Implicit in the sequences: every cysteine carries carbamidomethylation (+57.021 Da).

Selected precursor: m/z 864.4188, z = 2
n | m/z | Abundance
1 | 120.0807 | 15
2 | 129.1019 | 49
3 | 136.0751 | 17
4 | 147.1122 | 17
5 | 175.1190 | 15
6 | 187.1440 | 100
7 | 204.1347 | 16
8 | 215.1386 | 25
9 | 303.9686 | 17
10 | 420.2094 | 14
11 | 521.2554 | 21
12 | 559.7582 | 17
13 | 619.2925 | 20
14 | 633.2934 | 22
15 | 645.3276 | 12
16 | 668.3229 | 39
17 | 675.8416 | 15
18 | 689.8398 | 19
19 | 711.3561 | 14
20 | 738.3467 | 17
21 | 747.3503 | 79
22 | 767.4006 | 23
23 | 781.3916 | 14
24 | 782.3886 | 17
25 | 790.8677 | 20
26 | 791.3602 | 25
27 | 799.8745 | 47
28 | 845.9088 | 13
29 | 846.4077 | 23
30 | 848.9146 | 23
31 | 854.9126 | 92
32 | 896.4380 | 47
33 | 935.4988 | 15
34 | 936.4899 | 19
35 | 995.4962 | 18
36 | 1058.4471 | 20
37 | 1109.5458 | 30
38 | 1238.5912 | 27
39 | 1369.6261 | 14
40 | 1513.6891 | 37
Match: TIGSMENVEVFTSEGK (90%)
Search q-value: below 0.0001
Protein: Histone-lysine N-methyltransferase Smyd1 (Smyd1, P97443)
Residues whose order the peaks leave open: T1-I2, G3-S4, S13-E14
Annotated peaks:
a2	187.14
y1-H2O	129.10
y8	896.44
y6	668.32
y14	1513.69
y10	1109.55
y11	1238.59
b2	215.14
y7	767.40
y5	521.26
y9	995.50
y1	147.11
y2	204.13
immonium F	120.08
y12	1369.63
y4	420.21

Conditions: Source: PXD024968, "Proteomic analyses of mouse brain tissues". The sample comes from Mus musculus. Digestion: trypsin. Fragmentation: HCD; instrument: Q Exactive HF.